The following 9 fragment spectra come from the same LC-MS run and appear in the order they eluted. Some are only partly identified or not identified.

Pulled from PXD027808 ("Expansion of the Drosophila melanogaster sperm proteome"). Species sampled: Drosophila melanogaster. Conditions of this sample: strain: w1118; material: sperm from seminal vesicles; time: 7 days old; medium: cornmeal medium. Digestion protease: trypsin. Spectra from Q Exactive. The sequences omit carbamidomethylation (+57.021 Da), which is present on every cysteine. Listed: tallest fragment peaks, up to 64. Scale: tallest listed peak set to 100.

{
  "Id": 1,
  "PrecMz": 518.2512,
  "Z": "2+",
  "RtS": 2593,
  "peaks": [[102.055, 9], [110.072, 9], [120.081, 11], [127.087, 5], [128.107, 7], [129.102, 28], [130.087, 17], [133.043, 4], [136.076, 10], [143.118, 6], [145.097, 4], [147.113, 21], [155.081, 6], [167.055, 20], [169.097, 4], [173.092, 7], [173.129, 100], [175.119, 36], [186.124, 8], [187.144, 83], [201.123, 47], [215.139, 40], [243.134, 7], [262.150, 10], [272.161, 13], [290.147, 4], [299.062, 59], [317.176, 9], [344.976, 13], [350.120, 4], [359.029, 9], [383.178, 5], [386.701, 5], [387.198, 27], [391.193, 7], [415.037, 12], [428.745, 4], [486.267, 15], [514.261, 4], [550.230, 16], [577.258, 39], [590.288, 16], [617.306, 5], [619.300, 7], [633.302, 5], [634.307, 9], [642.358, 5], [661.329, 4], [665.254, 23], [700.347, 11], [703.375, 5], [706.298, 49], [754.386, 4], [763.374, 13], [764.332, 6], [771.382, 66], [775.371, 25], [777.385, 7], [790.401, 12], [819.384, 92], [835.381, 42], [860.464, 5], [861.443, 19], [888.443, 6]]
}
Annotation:
m/z 175.119: y1 +R
m/z 290.147: y2 +D
m/z 387.198: y3 +P
m/z 486.267: y4 +V
m/z 633.302: y5 +M[Oxidation]
m/z 835.381: y7 +AM
m/z 201.123: b2 +TV
m/z 272.161: b3 +A
m/z 700.347: y6-CH4SO
m/z 771.382: y7-CH4SO
m/z 173.129: a2
m/z 350.120: int AMM[Oxidation]
Possible sequences:
1) TVAMM[Oxidation]VPDR	70%
2) TVAM[Oxidation]MVPDR	25%
Precursor neutral mass: 1034.488 Da

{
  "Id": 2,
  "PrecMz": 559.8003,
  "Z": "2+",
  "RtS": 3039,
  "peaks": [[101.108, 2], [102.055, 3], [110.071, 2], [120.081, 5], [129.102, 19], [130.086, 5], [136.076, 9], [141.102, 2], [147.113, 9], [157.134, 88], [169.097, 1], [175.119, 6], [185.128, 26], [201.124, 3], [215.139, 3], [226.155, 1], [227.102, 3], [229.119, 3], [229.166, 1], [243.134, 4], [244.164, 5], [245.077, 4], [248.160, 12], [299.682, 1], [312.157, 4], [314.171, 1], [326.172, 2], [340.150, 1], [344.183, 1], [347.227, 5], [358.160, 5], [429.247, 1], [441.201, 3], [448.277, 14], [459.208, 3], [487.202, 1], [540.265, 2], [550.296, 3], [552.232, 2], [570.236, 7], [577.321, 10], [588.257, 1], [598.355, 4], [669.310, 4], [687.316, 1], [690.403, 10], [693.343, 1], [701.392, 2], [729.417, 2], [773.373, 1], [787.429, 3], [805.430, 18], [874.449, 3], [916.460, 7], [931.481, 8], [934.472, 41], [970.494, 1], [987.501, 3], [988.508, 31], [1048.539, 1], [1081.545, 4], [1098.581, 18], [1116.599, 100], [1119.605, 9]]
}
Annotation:
m/z 147.113: y1 +K
m/z 248.160: y2 +T
m/z 347.227: y3 +V
m/z 448.277: y4 +T
m/z 577.321: y5 +E
m/z 690.403: y6 +L
m/z 805.430: y7 +D
m/z 934.472: y8 +E
m/z 185.128: b2 +AI
m/z 314.171: b3 +E
m/z 129.102: y1-H2O
m/z 130.086: y1-NH3
m/z 916.460: y8-H2O
m/z 157.134: a2
m/z 201.124: int TV
m/z 215.139: int IE-CO
m/z 229.119: int DL
m/z 243.134: int IE
m/z 245.077: int ED
m/z 326.172: int LET-H2O
m/z 340.150: int IED-H2O
m/z 344.183: int LET
m/z 358.160: int IED
m/z 459.208: int DLET
m/z 487.202: int EDLE
m/z 101.108: K immonium
m/z 102.055: E immonium
Possible sequences:
1) AIEDLETVTK	99%
Molecular formula: C48H83N11O19
Error: -0.6 ppm
Precursor neutral mass: 1117.586 Da

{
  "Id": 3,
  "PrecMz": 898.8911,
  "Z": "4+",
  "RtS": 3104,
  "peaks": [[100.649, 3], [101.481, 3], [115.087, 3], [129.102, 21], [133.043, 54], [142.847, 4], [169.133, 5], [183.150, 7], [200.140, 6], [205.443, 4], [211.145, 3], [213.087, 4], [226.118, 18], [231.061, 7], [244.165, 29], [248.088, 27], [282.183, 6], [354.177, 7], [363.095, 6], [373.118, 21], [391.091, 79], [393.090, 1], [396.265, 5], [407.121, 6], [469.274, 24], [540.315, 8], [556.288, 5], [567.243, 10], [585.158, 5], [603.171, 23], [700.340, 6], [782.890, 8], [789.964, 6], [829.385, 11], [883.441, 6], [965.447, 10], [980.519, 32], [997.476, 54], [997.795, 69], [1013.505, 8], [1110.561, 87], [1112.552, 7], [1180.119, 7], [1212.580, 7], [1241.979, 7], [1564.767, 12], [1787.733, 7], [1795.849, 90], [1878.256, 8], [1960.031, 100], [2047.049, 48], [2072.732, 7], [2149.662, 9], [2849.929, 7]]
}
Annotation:
m/z 244.165: y2 +PK
m/z 469.274: y4 +PQ
m/z 540.315: y5 +A
m/z 700.340: y6 +C
m/z 829.385: y7 +E
m/z 1013.505: y9 +IA
m/z 1110.561: y10 +P
m/z 1564.767: y14
m/z 782.890: y14 2+
m/z 1960.031: y18
m/z 980.519: y18 2+
m/z 2047.049: y19 +S
m/z 1212.580: y22 2+ +CGC
m/z 997.476: y27 3+
m/z 231.061: b2 +DD
m/z 391.091: b3 +C
m/z 603.171: b5 +PD
m/z 1241.979: b22 2+
m/z 129.102: y1-H2O
m/z 585.158: b5-H2O
m/z 363.095: a3
m/z 183.150: int PI-CO
m/z 200.140: int AK
m/z 211.145: int PI
m/z 213.087: int PD
m/z 226.118: int PQ
m/z 282.183: int PIA
m/z 354.177: int PQQ
m/z 373.118: int DCP
m/z 567.243: int PPQED
m/z 133.043: C(cam) immonium
Possible sequences:
1) DDCPDPPQEDCGCSPVAKPQQTPIAECAPQPK	90%
Molecular formula: C147H230N42O55S4
Error: -0.6 ppm
Precursor neutral mass: 3591.535 Da

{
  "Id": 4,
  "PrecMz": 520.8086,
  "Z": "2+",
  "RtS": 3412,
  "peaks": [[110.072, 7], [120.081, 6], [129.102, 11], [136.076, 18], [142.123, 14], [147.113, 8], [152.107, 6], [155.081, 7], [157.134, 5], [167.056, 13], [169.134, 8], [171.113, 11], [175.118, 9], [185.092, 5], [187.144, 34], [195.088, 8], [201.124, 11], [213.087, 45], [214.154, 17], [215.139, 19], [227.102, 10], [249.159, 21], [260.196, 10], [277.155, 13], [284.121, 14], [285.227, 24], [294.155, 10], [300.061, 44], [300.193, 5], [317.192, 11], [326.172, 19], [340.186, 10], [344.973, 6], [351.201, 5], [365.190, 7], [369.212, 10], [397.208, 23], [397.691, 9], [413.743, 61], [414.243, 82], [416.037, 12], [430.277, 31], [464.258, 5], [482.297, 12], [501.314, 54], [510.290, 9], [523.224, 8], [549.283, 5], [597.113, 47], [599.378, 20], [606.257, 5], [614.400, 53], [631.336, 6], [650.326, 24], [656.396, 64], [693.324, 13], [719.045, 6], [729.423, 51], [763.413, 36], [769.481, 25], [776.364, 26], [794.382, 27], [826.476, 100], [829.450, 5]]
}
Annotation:
m/z 175.118: y1 +R
m/z 317.192: y3 +AA
m/z 430.277: y4 +L
m/z 501.314: y5 +A
m/z 614.400: y6 +L
m/z 729.423: y7 +D
m/z 826.476: y8 +P
m/z 413.743: y8 2+
m/z 215.139: b2 +LT
m/z 187.144: a2
m/z 326.172: int PDL
m/z 397.208: int PDLA
m/z 510.290: int PDLAL
Possible sequences:
1) LTPDLALAAR	99%
Molecular formula: C46H81N13O14
Error: +0.1 ppm
Precursor neutral mass: 1039.603 Da
Looks chimeric with: AVGHVNDTLGPELIK, charge 3, m/z 521.62; its peaks: y1 147.113, b2 171.113, y2 260.196, b4 365.190, b5 464.258, y5 599.378, y6 656.396, y7 769.481, b8 794.382

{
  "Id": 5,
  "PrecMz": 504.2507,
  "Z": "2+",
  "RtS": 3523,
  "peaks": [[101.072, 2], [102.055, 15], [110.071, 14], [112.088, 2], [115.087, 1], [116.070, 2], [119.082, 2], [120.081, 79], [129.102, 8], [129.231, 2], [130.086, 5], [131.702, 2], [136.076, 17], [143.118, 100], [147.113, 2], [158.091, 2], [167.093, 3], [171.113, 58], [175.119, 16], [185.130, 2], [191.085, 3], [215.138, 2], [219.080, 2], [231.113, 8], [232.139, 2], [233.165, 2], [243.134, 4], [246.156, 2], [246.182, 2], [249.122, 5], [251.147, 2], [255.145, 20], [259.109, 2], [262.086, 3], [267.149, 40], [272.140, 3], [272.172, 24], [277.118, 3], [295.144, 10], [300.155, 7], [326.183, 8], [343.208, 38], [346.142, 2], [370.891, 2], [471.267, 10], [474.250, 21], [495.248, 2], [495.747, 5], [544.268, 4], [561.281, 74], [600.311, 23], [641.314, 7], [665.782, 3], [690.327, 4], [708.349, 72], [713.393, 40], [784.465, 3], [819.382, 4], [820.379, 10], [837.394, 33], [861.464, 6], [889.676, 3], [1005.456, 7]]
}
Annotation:
m/z 175.119: y1 +R
m/z 272.172: y2 +P
m/z 343.208: y3 +A
m/z 474.250: y4 +M
m/z 561.281: y5 +S
m/z 708.349: y6 +F
m/z 837.394: y7 +E
m/z 171.113: b2 +GL
m/z 300.155: b3 +E
m/z 158.091: y1-NH3
m/z 255.145: y2-NH3
m/z 326.183: y3-NH3
m/z 272.140: y5-H2O 2+
m/z 819.382: y7-H2O
m/z 143.118: a2
m/z 495.248: prec-H2O 2+
m/z 191.085: int SM-CO
m/z 215.138: int LE-CO
m/z 219.080: int SM
m/z 243.134: int LE
m/z 249.122: int EF-CO
m/z 259.109: int EF-H2O
m/z 277.118: int EF
m/z 102.055: E immonium
m/z 112.088: R-NH3 immonium
m/z 120.081: F immonium
Possible sequences:
1) GLEFSMAPR	99%
Molecular formula: C44H70N12O13S
Error: -3.7 ppm
Precursor neutral mass: 1006.487 Da

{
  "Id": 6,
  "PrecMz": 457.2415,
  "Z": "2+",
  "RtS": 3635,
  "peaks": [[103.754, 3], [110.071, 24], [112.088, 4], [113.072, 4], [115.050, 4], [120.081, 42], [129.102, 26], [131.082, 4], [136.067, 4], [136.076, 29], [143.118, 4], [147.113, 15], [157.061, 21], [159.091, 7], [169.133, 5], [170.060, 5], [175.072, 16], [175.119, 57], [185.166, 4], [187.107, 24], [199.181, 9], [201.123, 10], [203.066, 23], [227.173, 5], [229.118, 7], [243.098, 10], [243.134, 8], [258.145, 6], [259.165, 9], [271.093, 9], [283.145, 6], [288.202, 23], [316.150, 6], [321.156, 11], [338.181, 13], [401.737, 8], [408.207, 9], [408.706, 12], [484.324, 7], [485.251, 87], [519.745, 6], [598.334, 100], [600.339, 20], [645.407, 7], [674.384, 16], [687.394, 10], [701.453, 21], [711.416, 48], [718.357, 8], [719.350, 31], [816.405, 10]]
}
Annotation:
m/z 175.119: y1 +R
m/z 338.181: y2 +Y
m/z 485.251: y3 +F
m/z 598.334: y4 +L
m/z 711.416: y5 +I
m/z 203.066: b2 +SD
m/z 316.150: b3 +I
m/z 321.156: y2-NH3
m/z 175.072: a2
m/z 199.181: int IL-CO
m/z 201.123: int DI-CO
m/z 227.173: int IL
m/z 229.118: int DI
m/z 112.088: R-NH3 immonium
m/z 120.081: F immonium
m/z 136.076: Y immonium
Possible sequences:
1) SDILFYR	99%
Molecular formula: C43H64N10O12
Error: -2.3 ppm
Precursor neutral mass: 912.468 Da

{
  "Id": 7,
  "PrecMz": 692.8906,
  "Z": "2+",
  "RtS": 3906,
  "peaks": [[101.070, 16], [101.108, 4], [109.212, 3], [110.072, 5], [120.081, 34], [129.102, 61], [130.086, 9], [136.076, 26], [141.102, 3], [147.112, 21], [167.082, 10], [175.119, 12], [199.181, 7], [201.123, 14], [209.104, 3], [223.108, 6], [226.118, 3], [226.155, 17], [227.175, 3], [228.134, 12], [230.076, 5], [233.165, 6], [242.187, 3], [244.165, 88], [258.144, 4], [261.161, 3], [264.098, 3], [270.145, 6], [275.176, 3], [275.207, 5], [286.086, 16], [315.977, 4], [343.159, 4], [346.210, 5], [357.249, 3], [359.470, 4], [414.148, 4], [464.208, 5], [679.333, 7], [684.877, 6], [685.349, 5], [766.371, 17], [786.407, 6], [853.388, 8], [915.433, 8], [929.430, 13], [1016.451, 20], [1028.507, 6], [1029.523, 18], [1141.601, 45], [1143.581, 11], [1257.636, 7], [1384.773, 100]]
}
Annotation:
m/z 147.112: y1 +K
m/z 244.165: y2 +P
m/z 357.249: y3 +L
m/z 1143.581: y10
m/z 242.187: b2 +KL
m/z 786.407: b7
m/z 915.433: b8 +E
m/z 1028.507: b9 +L
m/z 1141.601: b10 +L
m/z 129.102: y1-H2O
m/z 130.086: y1-NH3
m/z 226.155: y2-H2O
m/z 101.108: a1
m/z 1384.773: prec
Possible sequences:
1) KLNSDIDELLPK	99%
Molecular formula: C61H105N15O21
Error: +4.1 ppm
Precursor neutral mass: 1383.767 Da

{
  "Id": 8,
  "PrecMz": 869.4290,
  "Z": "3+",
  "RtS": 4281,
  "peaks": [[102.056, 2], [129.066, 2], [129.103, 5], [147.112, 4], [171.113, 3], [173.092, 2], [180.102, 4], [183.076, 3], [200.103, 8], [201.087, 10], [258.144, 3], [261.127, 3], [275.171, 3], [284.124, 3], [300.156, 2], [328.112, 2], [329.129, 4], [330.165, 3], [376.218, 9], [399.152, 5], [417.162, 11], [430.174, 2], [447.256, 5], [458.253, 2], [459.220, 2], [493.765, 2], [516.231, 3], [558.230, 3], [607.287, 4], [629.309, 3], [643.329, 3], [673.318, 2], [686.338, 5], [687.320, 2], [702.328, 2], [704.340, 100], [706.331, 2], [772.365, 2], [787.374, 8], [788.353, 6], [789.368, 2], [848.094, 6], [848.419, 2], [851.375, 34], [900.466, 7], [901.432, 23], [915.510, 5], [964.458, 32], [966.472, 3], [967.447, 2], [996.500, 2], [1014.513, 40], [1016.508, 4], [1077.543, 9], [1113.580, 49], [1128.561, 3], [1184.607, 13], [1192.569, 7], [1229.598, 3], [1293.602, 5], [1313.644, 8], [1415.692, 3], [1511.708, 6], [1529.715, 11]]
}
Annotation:
m/z 147.112: y1 +K
m/z 275.171: y2 +Q
m/z 376.218: y3 +T
m/z 447.256: y4 +A
m/z 607.287: y5 +C
m/z 704.340: y6 +P
m/z 851.375: y7 +M[Oxidation]
m/z 964.458: y8 +L
m/z 1077.543: y9 +I
m/z 1192.569: y10 +D
m/z 200.103: b2 +AQ
m/z 673.318: b6
m/z 901.432: b8 +DL
m/z 1014.513: b9 +L
m/z 1113.580: b10 +V
m/z 1184.607: b11 +A
m/z 1313.644: b12 +E
m/z 1529.715: b14 +TD
m/z 129.103: y1-H2O
m/z 258.144: y2-NH3
m/z 180.102: y3-NH3 2+
m/z 687.320: y6-NH3
m/z 787.374: y7-CH4SO
m/z 900.466: y8-CH4SO
m/z 183.076: b2-NH3
m/z 399.152: b4-NH3
m/z 996.500: b9-H2O
m/z 1511.708: b14-H2O
m/z 848.094: prec-CH4SO 3+
m/z 171.113: int VA
m/z 173.092: int AT
m/z 201.087: int AE
m/z 261.127: int LM[Oxidation]
m/z 300.156: int VAE
m/z 329.129: int PCA
m/z 330.165: int TDI
m/z 417.162: int AETD
m/z 430.174: int PCAT
m/z 558.230: int PCATQ
m/z 102.056: E immonium
Possible sequences:
1) AQESKEDLLVAETDILM[Oxidation]PCATQK	99%
Molecular formula: C109H184N28O41S2
Error: +1.4 ppm
Precursor neutral mass: 2605.265 Da

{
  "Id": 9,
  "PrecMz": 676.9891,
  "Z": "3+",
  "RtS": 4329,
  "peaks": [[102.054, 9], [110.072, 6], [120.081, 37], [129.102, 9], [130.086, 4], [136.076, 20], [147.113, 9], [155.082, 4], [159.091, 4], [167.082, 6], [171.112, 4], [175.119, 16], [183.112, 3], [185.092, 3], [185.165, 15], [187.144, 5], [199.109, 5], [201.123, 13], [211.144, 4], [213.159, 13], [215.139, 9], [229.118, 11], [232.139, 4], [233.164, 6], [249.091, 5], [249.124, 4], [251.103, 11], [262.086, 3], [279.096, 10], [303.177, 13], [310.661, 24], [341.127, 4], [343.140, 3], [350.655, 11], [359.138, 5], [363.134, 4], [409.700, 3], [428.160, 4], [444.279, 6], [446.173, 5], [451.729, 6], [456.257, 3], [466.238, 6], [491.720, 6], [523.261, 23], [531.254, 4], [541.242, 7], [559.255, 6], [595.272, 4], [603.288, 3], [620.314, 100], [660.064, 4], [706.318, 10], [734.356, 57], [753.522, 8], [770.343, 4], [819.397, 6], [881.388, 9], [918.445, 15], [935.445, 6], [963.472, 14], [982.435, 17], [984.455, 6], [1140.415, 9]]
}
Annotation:
m/z 175.119: y1 +R
m/z 232.139: y2 +G
m/z 303.177: y3 +A
m/z 466.238: y4 +Y
m/z 523.261: y5 +G
m/z 620.314: y6 +P
m/z 310.661: y6 2+
m/z 734.356: y7 +N
m/z 881.388: y8 +M[Oxidation]
m/z 982.435: y9 +T
m/z 491.720: y9 2+
m/z 229.118: b2 +LD
m/z 603.288: y6-NH3
m/z 918.445: y9-CH4SO
m/z 201.123: a2
m/z 155.082: int PG
m/z 171.112: int PT-CO
m/z 187.144: int IT-CO
m/z 199.109: int PT
m/z 215.139: int IT
m/z 249.091: int TM[Oxidation]
m/z 262.086: int TC
m/z 341.127: int PTC-H2O
m/z 359.138: int PTC
m/z 363.134: int TM[Oxidation]N
m/z 559.255: int PTCSI
m/z 706.318: int PTCSIF
m/z 120.081: F immonium
m/z 136.076: Y immonium
Possible sequences:
1) LDPTCSIFITM[Oxidation]NPGYAGR	99%
Molecular formula: C88H137N23O28S2
Error: +0.5 ppm
Precursor neutral mass: 2027.945 Da